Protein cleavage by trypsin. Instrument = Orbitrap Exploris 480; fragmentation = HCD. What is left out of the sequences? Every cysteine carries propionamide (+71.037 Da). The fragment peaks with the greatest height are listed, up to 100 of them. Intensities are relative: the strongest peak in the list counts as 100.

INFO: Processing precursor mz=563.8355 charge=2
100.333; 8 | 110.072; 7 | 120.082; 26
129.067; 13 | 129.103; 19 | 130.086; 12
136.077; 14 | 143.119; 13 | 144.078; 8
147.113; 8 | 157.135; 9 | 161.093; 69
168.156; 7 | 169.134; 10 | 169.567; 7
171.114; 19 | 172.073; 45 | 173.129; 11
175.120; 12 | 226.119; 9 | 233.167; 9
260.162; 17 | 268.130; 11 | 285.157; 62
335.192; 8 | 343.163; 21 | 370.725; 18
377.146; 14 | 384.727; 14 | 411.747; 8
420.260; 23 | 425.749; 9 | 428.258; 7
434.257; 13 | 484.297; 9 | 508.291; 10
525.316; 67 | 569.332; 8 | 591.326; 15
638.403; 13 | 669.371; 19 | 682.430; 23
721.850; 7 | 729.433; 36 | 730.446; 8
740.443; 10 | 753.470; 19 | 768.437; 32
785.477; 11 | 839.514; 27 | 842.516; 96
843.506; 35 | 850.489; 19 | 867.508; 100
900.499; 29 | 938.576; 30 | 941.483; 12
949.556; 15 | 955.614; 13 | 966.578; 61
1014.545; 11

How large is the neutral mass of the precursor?
The calculation (m/z − 1.00728) × 2 returns 1125.656 Da.

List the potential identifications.
NGLIDRVVVAA
Assignment confidence: 0.99

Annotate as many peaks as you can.
- 143.12: int GL-CO
- 144.08: a(2)+
- 161.09: y(2)+
- 171.11: int GL
- 172.07: b(2)+
- 260.16: y(3)+
- 268.13: b(3)-NH3+
- 285.16: b(3)+
- 335.19: b(6)++
- 384.73: b(7)++
- 425.75: b(8)-NH3++
- 434.26: b(8)++
- 669.37: b(6)+
- 729.43: y(7)+
- 740.44: a(7)+
- 768.44: b(7)+
- 839.51: a(8)+
- 842.52: y(8)+
- 850.49: b(8)-NH3+
- 867.51: b(8)+
- 938.58: y(9)-NH3+
- 949.56: b(9)-NH3+
- 966.58: b(9)+

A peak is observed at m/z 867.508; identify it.
The peak at m/z 867.508 belongs to b(8)+, i.e. the first 8 residues (NGLIDRVV), charge 1+.

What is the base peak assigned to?
The signal at m/z 867.508 corresponds to b(8)+, namely the first 8 residues (NGLIDRVV), charge 1+.

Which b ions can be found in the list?
b2, b3, b6, b7, b8 and b9.